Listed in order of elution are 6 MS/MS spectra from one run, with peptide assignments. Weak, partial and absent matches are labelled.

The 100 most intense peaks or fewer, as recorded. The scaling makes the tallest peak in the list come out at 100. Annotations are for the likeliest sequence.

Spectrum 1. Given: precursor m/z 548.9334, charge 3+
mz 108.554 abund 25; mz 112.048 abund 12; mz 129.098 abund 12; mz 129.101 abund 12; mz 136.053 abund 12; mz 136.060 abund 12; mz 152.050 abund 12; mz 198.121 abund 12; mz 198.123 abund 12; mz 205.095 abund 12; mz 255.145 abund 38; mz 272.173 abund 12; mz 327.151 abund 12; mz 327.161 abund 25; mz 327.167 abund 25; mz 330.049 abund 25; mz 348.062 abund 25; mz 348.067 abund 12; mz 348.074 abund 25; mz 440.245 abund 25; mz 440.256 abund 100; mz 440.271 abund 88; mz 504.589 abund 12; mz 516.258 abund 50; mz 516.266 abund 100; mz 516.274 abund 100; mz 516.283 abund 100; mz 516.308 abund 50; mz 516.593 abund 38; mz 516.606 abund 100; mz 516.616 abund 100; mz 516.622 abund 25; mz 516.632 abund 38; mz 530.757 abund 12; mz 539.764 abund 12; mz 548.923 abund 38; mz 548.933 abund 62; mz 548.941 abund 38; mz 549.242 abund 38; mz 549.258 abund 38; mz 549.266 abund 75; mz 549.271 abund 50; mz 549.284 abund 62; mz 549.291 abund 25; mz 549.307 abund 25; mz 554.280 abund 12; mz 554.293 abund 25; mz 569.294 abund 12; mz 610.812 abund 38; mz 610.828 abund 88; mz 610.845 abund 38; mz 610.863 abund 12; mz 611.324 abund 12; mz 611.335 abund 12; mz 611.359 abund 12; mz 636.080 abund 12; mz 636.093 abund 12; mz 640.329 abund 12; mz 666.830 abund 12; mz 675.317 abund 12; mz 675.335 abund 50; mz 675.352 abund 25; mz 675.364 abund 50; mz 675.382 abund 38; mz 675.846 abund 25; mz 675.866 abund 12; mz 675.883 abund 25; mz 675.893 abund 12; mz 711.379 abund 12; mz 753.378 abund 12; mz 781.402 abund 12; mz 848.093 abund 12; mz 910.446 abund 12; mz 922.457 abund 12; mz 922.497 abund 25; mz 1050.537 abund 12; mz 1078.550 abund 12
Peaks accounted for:
198.123  b2-H3PO4
255.145  y2-NH3
272.173  y2
327.167  b3-H3PO4
440.256  y4
516.274  precursor-H3PO4+++
548.933  precursor+++
554.280  b11-H3PO4++
569.294  y5
610.828  y12++
611.324  y12++ isotope
640.329  y6
666.830  y13-NH3++
675.352  y13++
711.379  y7
922.457  y9
1078.550  y10
Top hit: S[Phospho]KEAARPNAAEPAPR, 95%

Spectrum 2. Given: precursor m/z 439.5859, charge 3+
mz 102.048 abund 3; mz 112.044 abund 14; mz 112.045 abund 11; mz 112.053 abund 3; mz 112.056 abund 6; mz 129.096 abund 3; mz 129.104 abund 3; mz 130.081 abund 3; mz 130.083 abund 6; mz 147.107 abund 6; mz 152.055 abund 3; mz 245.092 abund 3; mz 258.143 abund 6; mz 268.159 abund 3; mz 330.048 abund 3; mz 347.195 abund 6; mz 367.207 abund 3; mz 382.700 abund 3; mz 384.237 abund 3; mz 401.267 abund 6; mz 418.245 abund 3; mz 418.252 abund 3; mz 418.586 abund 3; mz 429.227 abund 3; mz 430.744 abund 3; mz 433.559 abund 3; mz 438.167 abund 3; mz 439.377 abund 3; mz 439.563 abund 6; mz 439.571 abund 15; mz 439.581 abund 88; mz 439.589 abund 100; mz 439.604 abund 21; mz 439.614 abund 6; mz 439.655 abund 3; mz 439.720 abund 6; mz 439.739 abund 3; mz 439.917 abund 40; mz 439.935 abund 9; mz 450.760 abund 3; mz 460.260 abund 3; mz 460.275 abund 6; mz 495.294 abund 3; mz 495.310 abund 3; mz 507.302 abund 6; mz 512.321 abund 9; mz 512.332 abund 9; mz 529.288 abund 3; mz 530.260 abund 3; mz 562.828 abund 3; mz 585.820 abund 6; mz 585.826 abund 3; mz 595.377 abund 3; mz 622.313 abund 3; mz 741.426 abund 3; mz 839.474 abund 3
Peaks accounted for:
129.104  y1-H2O
258.143  y2-H2O
347.195  y3
367.207  b3-NH3
384.237  b3
418.252  precursor-CH4SO+++
418.586  precursor-CH4SO+++ isotope
460.275  y4
495.310  b4-NH3
512.332  b4
585.820  b10++
Top hit: RLNKPM[Oxidation]TLAEK, 85%

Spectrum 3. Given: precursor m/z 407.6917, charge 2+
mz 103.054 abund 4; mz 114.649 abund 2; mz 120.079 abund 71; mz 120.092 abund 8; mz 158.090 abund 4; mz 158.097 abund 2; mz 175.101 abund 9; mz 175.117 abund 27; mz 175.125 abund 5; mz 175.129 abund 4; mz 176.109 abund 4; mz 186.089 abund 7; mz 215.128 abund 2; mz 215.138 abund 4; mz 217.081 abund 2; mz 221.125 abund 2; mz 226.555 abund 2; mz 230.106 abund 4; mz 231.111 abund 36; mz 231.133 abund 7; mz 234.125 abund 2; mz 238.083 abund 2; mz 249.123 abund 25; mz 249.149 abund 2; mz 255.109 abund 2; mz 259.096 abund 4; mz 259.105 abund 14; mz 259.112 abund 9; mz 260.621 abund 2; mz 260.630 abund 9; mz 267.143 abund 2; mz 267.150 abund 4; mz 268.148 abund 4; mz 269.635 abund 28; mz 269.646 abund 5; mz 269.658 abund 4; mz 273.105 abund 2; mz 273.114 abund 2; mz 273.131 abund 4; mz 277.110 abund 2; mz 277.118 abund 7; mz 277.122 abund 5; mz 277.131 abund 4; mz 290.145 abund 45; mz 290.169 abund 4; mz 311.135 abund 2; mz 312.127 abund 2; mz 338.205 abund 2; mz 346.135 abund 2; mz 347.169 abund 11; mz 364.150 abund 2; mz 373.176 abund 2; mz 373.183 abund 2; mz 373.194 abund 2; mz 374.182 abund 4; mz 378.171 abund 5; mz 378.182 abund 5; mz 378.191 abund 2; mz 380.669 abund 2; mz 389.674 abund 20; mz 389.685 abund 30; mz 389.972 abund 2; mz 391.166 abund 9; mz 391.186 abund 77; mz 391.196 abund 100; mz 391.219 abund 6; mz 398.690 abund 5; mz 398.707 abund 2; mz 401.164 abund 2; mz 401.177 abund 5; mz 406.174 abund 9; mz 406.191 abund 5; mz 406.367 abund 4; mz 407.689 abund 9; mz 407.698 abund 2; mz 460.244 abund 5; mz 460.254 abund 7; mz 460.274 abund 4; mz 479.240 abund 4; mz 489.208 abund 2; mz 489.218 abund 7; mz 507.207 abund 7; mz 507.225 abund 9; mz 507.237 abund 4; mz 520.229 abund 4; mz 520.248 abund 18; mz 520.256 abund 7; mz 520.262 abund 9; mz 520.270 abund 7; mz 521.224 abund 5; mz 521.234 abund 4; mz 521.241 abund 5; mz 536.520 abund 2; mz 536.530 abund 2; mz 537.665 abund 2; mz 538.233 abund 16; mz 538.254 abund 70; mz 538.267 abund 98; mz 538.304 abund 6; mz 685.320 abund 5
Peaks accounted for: -
Top hit: no confident match

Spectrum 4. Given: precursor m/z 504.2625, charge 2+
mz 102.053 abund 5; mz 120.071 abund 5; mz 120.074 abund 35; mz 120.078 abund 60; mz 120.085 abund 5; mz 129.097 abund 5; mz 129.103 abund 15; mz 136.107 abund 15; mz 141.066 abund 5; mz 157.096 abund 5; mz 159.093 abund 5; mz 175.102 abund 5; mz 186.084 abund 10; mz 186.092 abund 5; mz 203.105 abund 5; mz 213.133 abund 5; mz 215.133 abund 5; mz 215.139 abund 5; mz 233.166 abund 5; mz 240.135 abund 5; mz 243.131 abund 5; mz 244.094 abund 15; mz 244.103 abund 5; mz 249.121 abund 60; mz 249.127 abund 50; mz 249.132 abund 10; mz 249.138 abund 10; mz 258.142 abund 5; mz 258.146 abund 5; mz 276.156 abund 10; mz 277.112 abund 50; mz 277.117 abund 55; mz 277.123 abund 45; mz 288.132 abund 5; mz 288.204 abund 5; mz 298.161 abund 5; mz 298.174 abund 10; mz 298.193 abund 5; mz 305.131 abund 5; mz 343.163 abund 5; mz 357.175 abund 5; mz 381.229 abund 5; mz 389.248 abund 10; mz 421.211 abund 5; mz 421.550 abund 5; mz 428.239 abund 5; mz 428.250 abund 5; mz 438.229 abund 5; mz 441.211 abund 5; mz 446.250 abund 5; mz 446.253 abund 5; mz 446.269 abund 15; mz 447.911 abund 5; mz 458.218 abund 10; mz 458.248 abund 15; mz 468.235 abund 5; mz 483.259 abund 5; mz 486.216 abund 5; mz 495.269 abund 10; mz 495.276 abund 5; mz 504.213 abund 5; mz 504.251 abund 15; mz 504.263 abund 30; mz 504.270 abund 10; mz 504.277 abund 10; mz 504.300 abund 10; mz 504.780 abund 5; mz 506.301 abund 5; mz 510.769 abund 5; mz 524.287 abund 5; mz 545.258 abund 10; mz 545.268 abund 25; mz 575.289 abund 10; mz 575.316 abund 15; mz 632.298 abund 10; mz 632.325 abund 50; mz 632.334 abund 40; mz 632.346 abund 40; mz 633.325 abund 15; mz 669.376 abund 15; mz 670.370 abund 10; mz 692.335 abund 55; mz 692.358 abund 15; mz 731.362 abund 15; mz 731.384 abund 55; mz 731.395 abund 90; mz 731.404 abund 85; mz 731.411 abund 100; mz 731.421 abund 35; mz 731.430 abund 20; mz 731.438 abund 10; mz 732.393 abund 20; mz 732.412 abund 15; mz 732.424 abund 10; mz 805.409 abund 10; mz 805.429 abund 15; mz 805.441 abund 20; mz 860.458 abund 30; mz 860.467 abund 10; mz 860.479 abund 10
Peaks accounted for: -
Top hit: not identified

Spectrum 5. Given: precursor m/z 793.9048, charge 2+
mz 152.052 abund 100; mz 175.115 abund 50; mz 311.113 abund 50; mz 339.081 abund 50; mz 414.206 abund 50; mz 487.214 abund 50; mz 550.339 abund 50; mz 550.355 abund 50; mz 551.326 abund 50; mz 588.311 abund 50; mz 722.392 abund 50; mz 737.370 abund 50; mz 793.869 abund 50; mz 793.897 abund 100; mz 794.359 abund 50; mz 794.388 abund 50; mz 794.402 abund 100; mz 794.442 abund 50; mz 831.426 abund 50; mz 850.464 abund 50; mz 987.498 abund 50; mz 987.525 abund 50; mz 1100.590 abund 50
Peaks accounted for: -
Top hit: no peptide assigned

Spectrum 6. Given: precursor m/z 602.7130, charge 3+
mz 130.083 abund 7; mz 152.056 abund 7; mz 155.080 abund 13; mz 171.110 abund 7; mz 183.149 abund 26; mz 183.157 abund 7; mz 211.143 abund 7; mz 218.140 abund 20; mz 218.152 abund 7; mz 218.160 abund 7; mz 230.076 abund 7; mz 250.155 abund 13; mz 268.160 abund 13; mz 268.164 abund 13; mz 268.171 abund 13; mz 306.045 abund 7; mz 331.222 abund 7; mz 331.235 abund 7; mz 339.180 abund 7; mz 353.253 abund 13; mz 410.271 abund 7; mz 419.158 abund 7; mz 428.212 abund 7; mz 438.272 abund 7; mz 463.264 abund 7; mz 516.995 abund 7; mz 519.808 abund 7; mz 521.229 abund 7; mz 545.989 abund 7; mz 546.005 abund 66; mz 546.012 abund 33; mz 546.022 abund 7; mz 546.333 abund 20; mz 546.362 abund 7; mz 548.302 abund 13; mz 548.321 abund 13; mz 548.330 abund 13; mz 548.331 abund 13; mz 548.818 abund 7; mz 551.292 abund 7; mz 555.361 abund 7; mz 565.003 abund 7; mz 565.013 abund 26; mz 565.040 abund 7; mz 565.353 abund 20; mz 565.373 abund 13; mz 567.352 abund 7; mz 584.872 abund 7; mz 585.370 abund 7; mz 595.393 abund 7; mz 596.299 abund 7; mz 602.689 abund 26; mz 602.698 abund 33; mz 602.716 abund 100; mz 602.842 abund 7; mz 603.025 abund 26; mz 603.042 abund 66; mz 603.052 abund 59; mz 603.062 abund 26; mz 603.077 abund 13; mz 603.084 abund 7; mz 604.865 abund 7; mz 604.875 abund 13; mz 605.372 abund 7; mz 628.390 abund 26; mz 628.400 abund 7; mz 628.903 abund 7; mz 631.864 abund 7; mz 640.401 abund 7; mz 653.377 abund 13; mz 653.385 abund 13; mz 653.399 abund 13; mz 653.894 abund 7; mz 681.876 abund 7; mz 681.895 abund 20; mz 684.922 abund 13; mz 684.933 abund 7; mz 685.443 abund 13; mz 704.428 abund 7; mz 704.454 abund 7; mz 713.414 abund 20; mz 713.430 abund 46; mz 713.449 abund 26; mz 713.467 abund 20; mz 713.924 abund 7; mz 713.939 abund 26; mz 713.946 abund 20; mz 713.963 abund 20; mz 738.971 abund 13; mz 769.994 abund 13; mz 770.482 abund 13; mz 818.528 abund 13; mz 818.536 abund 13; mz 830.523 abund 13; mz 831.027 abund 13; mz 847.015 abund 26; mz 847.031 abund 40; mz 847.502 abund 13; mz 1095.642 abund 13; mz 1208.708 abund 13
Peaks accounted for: -
Top hit: none found

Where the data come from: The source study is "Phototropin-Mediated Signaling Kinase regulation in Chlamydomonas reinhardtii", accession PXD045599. Material from Chlamydomonas reinhardtii was analysed. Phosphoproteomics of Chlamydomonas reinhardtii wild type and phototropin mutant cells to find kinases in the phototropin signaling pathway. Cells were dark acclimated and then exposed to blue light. Protease for the digest: trypsin. Spectrometer: TripleTOF 5600.